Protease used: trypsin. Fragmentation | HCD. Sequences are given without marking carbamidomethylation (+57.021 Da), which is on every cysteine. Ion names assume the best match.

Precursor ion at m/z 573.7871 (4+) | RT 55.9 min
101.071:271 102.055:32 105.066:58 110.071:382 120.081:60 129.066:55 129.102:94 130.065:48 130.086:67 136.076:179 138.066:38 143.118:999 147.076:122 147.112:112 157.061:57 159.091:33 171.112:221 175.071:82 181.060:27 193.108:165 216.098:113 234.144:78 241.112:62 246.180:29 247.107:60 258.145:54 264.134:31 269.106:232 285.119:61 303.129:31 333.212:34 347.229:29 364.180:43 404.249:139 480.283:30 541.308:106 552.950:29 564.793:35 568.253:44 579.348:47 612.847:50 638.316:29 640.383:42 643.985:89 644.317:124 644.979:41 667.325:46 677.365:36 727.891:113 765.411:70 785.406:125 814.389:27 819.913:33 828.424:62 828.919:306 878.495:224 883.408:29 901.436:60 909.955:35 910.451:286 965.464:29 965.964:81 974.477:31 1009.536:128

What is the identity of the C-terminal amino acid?
Lysine (K).

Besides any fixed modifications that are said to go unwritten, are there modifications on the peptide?
Yes, report deamidation on N8.

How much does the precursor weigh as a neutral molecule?
The neutral mass is 2291.119 Da, from (m/z − 1.00728) × 4.

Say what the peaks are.
147.112 y1, 234.144 y2, 347.229 y3, 404.249 y4, 541.308 y5, 640.383 y6, 612.847 y10^2+, 677.365 y11^2+, 727.891 y12^2+, 785.406 y13^2+, 828.919 y14^2+, 552.950 y14^3+, 910.451 y15^2+, 974.477 y16^2+, 171.112 b2, 258.145 b3, 129.102 y1-H2O, 130.086 y1-NH3, 819.913 y14-H2O^2+, 965.964 y16-NH3^2+, 143.118 a2, 147.076 SS-CO internal, 157.061 SS-H2O internal, 175.071 SS internal, 216.098 SQ internal, 285.119 SSQ-H2O internal, 303.129 SSQ internal, 101.071 imm Q, 102.055 imm E, 110.071 imm H, 136.076 imm Y, 159.091 imm W

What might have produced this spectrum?
GISSQYSN[Deamidated]TEERLWVHGLSK 0.98

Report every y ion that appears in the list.
y1, y2, y3, y4, y5, y6, y10, y11, y12, y13, y14, y15 and y16.